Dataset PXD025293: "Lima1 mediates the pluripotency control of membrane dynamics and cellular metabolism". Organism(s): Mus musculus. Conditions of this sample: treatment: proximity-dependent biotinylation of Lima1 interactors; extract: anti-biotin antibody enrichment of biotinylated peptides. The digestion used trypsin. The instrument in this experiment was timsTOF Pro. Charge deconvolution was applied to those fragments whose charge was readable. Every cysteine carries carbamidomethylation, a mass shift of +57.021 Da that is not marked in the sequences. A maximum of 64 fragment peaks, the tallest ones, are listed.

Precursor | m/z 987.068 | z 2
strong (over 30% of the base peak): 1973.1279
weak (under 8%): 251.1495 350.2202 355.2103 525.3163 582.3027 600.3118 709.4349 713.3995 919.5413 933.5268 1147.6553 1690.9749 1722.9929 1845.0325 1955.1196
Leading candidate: HIVSYLLTLSHLAAVAHK
Certainty: 99%
Modified residues: none
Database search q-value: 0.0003
Protein: Probable arginine--tRNA ligase, mitochondrial (Rars2, Q3U186)
Position in protein: 520-537
Species: Mus musculus
Residues whose order the peaks leave open: H1-I2, S4-Y5, T8-L9, S10-H11, L12-A13, A14-V15, A16-K18
Fragment ions:
mz,ion
355.2103,y3
525.3163,y5
709.4349,y7
933.5268,y9
1147.6553,y11
1722.9929,y16
251.1495,b2
350.2202,b3
600.3118,b5
713.3995,b6
582.3027,b5-H2O
1973.1279,parent